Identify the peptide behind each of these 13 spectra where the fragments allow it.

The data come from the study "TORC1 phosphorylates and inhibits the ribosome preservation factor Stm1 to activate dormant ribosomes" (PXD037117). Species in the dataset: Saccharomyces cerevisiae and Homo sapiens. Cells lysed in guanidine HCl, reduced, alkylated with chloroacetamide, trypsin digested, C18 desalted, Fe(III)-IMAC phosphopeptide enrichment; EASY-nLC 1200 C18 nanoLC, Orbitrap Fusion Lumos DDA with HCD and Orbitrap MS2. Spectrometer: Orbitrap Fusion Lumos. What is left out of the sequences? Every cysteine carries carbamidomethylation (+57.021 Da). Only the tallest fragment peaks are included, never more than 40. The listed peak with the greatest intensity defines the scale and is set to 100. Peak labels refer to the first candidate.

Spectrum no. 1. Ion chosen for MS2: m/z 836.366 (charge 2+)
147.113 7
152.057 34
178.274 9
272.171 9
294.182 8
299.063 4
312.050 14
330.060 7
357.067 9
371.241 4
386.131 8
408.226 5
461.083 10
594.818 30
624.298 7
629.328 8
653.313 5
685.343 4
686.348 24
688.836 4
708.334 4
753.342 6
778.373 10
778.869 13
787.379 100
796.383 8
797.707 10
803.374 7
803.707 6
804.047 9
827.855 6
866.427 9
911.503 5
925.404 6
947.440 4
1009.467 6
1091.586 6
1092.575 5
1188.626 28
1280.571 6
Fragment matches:
147.113  y1 +K
294.182  y2 +F
408.226  y3 +N
624.298  y5 +SE
753.342  y6 +E
866.427  y7 +L
1188.626  y10 +PPK
594.818  y10 2+
629.328  y11-H3PO4 2+
686.348  y12-H3PO4 2+
386.131  b4-H3PO4
708.334  b7-H3PO4
1280.571  b12-H3PO4
787.379  precursor-H3PO4 2+
827.855  precursor-NH3 2+
Possible sequences:
- SDNS(ph)PPKLESENFK, 98%
Explained intensity: 55%

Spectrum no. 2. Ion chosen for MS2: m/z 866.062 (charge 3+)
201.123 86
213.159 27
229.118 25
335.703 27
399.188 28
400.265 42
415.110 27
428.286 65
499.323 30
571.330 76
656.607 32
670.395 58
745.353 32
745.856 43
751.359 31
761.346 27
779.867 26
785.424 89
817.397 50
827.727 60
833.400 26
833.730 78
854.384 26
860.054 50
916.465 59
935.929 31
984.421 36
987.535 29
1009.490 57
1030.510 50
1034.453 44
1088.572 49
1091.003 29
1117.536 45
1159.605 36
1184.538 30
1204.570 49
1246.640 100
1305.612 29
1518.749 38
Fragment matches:
400.265  y3 +PRK
571.330  y5 +GN
670.395  y6 +V
335.703  y6 2+
785.424  y7 +D
916.465  y8 +M
1030.510  y9 +N
1117.536  y10 +S
1305.612  y12 +TS
745.353  y14 2+ +PS
984.421  y18 2+
1184.538  y22 2+
827.727  y23 3+ +L
229.118  b2 +DL
779.867  y15-H3PO4 2+
399.188  b4-H2O
1009.490  b10-H3PO4
201.123  a2
833.400  precursor-H3PO4 3+
860.054  precursor-H2O 3+
213.159  int. LV
745.856  y14 2+ isotope
Possible sequences:
- DLSTLVHSSS(ph)PSTSSNMDVGNPRK, 90%
Explained intensity: 57%

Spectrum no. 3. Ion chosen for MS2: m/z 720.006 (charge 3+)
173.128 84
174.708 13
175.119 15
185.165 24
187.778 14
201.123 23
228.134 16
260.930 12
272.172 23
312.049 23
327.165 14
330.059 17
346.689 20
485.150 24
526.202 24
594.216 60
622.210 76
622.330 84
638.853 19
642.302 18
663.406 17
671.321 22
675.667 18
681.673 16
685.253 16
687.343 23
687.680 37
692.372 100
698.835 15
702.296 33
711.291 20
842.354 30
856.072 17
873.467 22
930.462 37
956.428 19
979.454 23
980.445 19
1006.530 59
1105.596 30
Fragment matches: no ion series assigned
Possible sequences: unassigned

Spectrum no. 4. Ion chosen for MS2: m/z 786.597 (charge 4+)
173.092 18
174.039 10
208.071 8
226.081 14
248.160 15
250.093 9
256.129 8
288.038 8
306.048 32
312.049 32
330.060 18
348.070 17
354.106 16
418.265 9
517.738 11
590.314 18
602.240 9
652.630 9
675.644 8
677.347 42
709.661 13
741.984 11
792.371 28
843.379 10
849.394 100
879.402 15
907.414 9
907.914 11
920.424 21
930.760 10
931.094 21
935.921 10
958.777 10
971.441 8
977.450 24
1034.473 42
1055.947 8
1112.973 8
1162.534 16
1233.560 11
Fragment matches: no ion series assigned
Possible sequences: no confident match

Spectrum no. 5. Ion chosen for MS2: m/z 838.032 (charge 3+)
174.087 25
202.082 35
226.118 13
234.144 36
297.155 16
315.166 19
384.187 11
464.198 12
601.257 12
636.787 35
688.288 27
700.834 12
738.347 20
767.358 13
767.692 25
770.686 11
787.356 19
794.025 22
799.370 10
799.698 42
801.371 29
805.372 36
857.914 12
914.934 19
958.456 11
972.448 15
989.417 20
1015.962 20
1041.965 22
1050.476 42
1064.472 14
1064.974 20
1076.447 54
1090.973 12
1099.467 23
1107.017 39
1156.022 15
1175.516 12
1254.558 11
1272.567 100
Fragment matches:
234.144  y2 +SK
464.198  y4 +DD
601.257  y5 +H
688.288  y6 +S
787.356  y7 +V
989.417  y9 +SD
1076.447  y10 +S
1175.516  y11 +V
1272.567  y12 +P
636.787  y12 2+
700.834  y13 2+ +K
801.371  y15 2+ +SN
857.914  y16 2+ +L
914.934  y17 2+ +N
972.448  y18 2+ +D
1015.962  y19 2+ +S
1099.467  y20 2+ +S(ph)
202.082  b2 +NS
315.166  b3 +L
1254.558  y12-H2O
1050.476  y20-H3PO4 2+
1107.017  y21-H3PO4 2+
297.155  b3-H2O
384.187  b4-H3PO4
174.087  a2
805.372  precursor-H3PO4 3+
Possible sequences:
- NSLS(ph)SDNLSNKPVSSDVSHDDSK, 80%
- NSLSS(ph)DNLSNKPVSSDVSHDDSK, 20%
Localization is not certain.

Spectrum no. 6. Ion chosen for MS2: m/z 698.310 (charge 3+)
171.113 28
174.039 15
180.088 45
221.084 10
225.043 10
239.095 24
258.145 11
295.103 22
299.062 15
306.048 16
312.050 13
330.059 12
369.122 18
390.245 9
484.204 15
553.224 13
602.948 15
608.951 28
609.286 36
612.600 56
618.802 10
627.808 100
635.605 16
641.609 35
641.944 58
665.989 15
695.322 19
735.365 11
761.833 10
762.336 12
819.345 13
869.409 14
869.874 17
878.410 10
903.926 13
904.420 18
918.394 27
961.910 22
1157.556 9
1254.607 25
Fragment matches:
390.245  y3 +SKR
735.365  y6 +TED
1157.556  y10
1254.607  y11 +P
627.808  y11 2+
761.833  y13 2+ +ST(ph)
819.345  y14 2+ +D
869.874  y15 2+ +T
918.394  y16 2+ +P
612.600  y16 3+
961.910  y17 2+ +S
641.609  y17 3+
171.113  b2 +AV
258.145  b3 +S
618.802  y11-H2O 2+
869.409  y16-H3PO4 2+
641.944  y17 3+ isotope
762.336  y13 2+ isotope
Possible sequences:
- AVSPTDST(ph)PPSTHTEDSKR, 55%
- AVSPTDS(ph)TPPSTHTEDSKR, 45%
Localization is not certain.

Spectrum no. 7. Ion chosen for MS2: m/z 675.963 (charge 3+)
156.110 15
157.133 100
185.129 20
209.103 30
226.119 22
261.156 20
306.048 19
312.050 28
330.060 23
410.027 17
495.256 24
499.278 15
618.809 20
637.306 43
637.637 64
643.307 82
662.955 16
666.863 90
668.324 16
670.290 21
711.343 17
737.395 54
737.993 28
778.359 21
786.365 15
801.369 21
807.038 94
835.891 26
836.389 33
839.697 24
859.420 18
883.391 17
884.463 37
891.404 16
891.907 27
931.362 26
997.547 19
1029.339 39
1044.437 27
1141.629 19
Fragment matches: no ion series assigned
Possible sequences: unassigned

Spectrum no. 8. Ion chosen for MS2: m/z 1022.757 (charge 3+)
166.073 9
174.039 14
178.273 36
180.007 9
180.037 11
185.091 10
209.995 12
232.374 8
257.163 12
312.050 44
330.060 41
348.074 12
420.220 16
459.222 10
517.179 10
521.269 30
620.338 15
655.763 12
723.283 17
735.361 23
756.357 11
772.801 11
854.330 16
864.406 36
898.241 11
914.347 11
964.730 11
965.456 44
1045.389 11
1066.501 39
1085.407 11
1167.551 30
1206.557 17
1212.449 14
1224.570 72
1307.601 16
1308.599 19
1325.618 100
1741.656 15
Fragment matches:
420.220  y4
521.269  y5 +T
620.338  y6 +V
735.361  y7 +D
864.406  y8 +E
965.456  y9 +T
1066.501  y10 +T
1167.551  y11 +T
1224.570  y12 +G
1325.618  y13 +T
459.222  b4
854.330  b7 +S(ph)LD
1212.449  b10 +DNE
1741.656  b15
1206.557  y12-H2O
1307.601  y13-H2O
1308.599  y13-NH3
756.357  b7-H3PO4
772.801  b14-H3PO4 2+
Possible sequences:
- KSNES(ph)LDDNEEEDGVTGTTTEDVTGTSR, 75%
- KS(ph)NESLDDNEEEDGVTGTTTEDVTGTSR, 25%
Localization is not certain.

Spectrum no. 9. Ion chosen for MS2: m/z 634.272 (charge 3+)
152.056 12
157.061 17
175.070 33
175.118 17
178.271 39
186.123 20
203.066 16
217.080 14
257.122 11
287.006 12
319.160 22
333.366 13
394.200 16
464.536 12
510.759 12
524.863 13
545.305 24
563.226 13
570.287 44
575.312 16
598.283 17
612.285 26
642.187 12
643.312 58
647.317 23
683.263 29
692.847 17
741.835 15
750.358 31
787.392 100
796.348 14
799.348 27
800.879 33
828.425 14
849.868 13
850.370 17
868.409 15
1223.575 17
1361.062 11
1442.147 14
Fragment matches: no ion series assigned
Possible sequences: unknown

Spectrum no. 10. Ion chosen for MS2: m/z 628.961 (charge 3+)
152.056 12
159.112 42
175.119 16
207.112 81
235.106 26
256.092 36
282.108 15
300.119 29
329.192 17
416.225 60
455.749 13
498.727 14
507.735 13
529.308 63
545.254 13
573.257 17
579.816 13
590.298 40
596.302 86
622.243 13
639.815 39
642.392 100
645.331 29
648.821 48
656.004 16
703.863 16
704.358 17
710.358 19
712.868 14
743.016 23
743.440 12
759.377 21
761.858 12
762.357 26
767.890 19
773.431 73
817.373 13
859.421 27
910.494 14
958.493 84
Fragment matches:
175.119  y1 +R
329.192  y3 +PG
416.225  y4 +S
529.308  y5 +I
642.392  y6 +L
773.431  y7 +M
910.494  y8 +H
455.749  y8 2+
761.858  y13 2+
235.106  b2 +SF
622.243  b10 2+
648.821  y12-H3PO4 2+
712.868  y13-H3PO4 2+
817.373  y14-NH3 2+
507.735  b9-H3PO4 2+
573.257  b10-H3PO4 2+
207.112  a2
596.302  precursor-H3PO4 3+
Possible sequences:
- SFQKSS(ph)TEHMLISPGR, 45%
- SFQKS(ph)STEHMLISPGR, 45%
- SFQKSST(ph)EHMLISPGR, 10%
Localization is not certain.

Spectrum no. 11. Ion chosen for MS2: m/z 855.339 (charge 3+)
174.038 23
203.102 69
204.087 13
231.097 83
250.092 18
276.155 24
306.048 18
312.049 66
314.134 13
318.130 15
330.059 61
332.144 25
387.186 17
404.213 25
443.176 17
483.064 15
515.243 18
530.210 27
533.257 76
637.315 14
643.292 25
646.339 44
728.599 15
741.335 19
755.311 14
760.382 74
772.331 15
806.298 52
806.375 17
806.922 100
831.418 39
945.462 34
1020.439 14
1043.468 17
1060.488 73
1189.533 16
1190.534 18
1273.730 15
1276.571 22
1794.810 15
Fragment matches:
276.155  y2 +EK
404.213  y3 +Q
533.257  y4 +E
646.339  y5 +I
760.382  y6 +N
831.418  y7 +A
945.462  y8 +N
1060.488  y9 +D
1189.533  y10 +E
1276.571  y11 +S
231.097  b2 +TE
332.144  b3 +T
387.186  y3-NH3
515.243  y4-H2O
1043.468  y9-NH3
314.134  b3-H2O
443.176  b4-H2O
530.210  b5-H3PO4
643.292  b6-H3PO4
772.331  b7-H3PO4
203.102  a2
1190.534  y10 isotope
Possible sequences:
- TETES(ph)IEDSTDSEDNANIEQEK, 45%
- TETESIEDS(ph)TDSEDNANIEQEK, 35%
- TETESIEDST(ph)DSEDNANIEQEK, 10%
- TET(ph)ESIEDSTDSEDNANIEQEK, 5%
Localization is not certain.

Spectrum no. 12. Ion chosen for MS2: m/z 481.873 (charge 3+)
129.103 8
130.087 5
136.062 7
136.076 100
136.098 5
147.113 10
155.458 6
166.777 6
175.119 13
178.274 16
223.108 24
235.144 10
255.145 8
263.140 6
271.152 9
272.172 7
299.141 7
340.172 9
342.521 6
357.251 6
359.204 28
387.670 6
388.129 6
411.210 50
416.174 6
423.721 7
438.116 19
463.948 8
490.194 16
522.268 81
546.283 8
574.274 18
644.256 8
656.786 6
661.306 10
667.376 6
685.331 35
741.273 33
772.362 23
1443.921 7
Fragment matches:
175.119  y1 +R
272.172  y2 +P
359.204  y3 +S
522.268  y4 +Y
685.331  y5 +Y
772.362  y6 +S
644.256  y10 2+
271.152  b2 +RN
255.145  y2-NH3
340.172  b3-H3PO4
411.210  b4-H3PO4
574.274  b5-H3PO4
661.306  b6-H3PO4
741.273  b6-H2O
Possible sequences:
- RNS(ph)AYSYYSPR, 99%
Explained intensity: 51%

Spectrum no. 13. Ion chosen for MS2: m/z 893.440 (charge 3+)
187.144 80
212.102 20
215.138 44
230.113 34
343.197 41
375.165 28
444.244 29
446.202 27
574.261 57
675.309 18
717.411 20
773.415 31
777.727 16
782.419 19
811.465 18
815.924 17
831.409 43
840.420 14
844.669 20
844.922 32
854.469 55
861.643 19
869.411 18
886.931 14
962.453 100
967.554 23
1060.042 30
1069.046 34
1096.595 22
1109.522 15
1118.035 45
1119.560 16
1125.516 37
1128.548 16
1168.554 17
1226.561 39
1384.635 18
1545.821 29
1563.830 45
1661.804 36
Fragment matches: no ion series assigned
Possible sequences: no confident match